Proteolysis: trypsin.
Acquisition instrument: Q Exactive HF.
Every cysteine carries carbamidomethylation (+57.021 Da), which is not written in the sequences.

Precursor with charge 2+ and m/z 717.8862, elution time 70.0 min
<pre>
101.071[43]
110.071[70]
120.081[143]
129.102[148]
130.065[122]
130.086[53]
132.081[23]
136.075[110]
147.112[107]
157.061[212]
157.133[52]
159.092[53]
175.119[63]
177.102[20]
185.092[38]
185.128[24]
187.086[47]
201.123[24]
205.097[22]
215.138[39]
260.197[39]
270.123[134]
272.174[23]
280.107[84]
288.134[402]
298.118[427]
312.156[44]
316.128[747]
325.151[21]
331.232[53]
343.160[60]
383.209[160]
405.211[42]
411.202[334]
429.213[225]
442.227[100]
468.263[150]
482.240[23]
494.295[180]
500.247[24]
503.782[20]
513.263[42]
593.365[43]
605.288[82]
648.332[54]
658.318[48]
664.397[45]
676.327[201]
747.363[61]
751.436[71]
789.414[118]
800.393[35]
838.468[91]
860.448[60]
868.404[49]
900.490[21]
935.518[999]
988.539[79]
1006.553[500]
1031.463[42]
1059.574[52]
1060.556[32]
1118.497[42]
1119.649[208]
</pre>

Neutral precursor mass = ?
Multiplying (m/z − 1.00728) by 2 gives a neutral mass of 1433.758 Da.

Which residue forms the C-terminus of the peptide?
K, that is, lysine.

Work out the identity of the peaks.
935.518 -> y9 | 316.128 -> b2 | 1006.553 -> y10 | 298.118 -> b2-H2O | 288.134 -> a2 | 411.202 -> b3-H2O | 429.213 -> b3 | 1119.649 -> y11 | 494.295 -> y4 | 468.263 -> y9^2+ | 129.102 -> y1-H2O | 136.075 -> Y immonium | 147.112 -> y1 | 442.227 -> internal-PSSAV | 838.468 -> y8 | 605.288 -> internal-PSSAVY | 988.539 -> y10-H2O | 751.436 -> y7 | 343.160 -> internal-APSS | 130.086 -> y1-NH3 | 159.092 -> W immonium | 331.232 -> y3 | 157.133 -> internal-IA-CO | 664.397 -> y6 | 593.365 -> y5 | 405.211 -> internal-AVYA | 260.197 -> y2 | 185.092 -> internal-PS | 185.128 -> internal-IA | 500.247 -> b4 | 482.240 -> b4-H2O | 503.782 -> y10^2+

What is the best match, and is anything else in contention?
EWIAPSSAVYAIK
Reliability: very high, 99%
Alternative assignments: none in contention